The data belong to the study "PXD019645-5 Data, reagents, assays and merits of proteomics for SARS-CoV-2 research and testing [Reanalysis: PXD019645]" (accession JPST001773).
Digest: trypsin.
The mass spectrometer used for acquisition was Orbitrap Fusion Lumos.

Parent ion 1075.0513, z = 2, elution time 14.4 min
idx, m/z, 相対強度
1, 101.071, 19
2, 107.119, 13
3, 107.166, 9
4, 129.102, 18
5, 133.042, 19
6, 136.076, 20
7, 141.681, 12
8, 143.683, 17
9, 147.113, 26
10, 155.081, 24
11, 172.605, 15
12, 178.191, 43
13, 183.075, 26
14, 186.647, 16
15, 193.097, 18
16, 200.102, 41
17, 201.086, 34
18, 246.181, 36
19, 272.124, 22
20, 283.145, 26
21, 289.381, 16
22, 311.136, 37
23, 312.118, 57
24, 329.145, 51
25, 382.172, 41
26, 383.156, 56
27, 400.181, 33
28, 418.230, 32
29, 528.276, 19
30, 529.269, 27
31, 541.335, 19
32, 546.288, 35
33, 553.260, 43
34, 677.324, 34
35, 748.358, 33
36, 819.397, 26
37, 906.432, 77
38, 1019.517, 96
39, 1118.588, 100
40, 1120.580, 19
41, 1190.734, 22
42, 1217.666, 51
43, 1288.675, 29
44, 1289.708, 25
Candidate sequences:
1. QAEALGYQAVVLSAAMQGDVK | high, 99%
PTMs: none
Formula: C93H153N25O31S
Calculated mass: 2148.0885 Da
Intensity explained: 78%
Cleavages seen: 15 of 20
Residues whose order the peaks leave open: Q1-A2, L5-Q8, G18-D19
Fragment matches: y1 = 147.11, y2 = 246.18, y4 = 418.23, y5 = 546.29, y6 = 677.32, y7 = 748.36, y8 = 819.40, y9 = 906.43, y10 = 1019.52, y11 = 1118.59, y12 = 1217.67, y13 = 1288.68, b2 = 200.10, b3 = 329.15, b4 = 400.18, y1-H2O = 129.10, y5-H2O = 528.28, y5-NH3 = 529.27, b2-NH3 = 183.08, b3-H2O = 311.14, b3-NH3 = 312.12, b4-H2O = 382.17, b4-NH3 = 383.16, b6-NH3 = 553.26, a1 = 101.07, int AE = 201.09, int AEA = 272.12, immonium Y = 136.08